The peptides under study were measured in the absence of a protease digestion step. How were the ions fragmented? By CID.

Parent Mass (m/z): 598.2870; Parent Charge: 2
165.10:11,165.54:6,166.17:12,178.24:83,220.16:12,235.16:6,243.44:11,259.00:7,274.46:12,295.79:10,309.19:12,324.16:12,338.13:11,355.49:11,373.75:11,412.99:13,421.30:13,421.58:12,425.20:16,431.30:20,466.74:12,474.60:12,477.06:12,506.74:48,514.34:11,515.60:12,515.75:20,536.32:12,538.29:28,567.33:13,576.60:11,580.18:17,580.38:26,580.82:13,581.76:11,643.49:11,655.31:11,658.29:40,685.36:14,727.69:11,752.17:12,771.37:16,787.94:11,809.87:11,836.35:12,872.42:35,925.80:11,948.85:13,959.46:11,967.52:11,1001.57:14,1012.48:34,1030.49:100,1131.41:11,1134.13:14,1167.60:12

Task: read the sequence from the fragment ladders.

For precursor m/z 598.2870 and charge 2+: neutral mass 1194.559 Da.

Stepping through the y ions from the C-terminus, beginning from water plus a proton (19.018):
y ion 324.16: +305.14 = an open gap
y ion 425.20: +101.04 = T
y ion 538.29: +113.09 = L/I
y ion 685.36: +147.07 = F
Subtract the last y ion from the whole peptide (MH+): 510.21 = an open gap

b series | from N-terminus | start H+ (1.007):
b ion 658.29: +657.28 = an open gap
b ion 771.37: +113.08 = L/I
b ion 872.42: +101.05 = T
b ion 959.46: +87.04 = S
b ion 1030.49: +71.03 = A
Remaining mass between the last b ion and MH+ - H2O: 147.07 = F

The steps fix (510.21 Da)FLTSAF, where a mass stands for residues that they leave open. Any L could be I.

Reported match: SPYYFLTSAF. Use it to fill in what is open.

510.21 = SPYY (calculated 510.211)
Peptide mass: 1194.560 Da (calculated).

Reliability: near certain
Annotation:
324.16	y3
425.20	y4
538.29	y5
658.29	b5
685.36	y6
771.37	b6
872.42	b7
959.46	b8
1012.48	b9-H2O
1030.49	b9